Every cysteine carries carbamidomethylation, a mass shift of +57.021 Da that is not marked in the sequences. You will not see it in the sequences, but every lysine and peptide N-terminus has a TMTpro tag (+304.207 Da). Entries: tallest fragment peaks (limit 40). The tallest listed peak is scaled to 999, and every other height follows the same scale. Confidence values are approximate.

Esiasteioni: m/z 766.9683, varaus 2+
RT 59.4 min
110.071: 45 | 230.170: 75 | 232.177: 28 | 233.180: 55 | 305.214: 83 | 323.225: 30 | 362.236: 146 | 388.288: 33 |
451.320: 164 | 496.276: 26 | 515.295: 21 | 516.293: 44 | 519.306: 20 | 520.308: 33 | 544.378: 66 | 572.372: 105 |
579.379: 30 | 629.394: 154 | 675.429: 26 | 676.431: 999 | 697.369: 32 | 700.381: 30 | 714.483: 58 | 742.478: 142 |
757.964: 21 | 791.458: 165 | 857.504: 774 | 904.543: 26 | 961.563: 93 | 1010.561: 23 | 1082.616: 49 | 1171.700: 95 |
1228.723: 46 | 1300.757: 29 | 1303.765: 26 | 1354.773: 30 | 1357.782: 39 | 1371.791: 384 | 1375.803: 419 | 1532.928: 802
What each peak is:
| m/z | ion |
|---|---|
| 305.214 | intact tag |
| 362.236 | b1 |
| 451.320 | y1 |
| 496.276 | int(PLGID) |
| 544.378 | a3 |
| 572.372 | b3 |
| 579.379 | y2 |
| 629.394 | b4 |
| 676.431 | y3 |
| 714.483 | a5 |
| 742.478 | b5 |
| 757.964 | p-H2O++ |
| 791.458 | y4 |
| 857.504 | b6 |
| 904.543 | y5 |
| 961.563 | y6 |
| 1082.616 | b8 |
| 1171.700 | y8 |
| 1532.928 | p |
Interpretation: GPLGIDPQK
Assignment confidence: very strong, 99%
Also possible: none close
Calculated mass: 1531.9219 Da; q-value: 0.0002; Protein match: Serine/threonine-protein kinase MRCK alpha (Cdc42bpa, O54874); Order not shown by the fragments: P2-L3

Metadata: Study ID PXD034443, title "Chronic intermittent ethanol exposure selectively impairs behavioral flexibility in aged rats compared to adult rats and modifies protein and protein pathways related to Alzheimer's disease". Sampled organism(s): Rattus norvegicus. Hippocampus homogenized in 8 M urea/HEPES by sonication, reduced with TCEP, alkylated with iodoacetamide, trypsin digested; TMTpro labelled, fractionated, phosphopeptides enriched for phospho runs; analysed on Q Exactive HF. Experimental condition: material: hippocampus; time: aged (70 weeks old at start); tmt mix: ethanol gavage and water gavage rats; fraction: 8. Protease: trypsin. Tandem mass spectra were obtained on Q Exactive HF.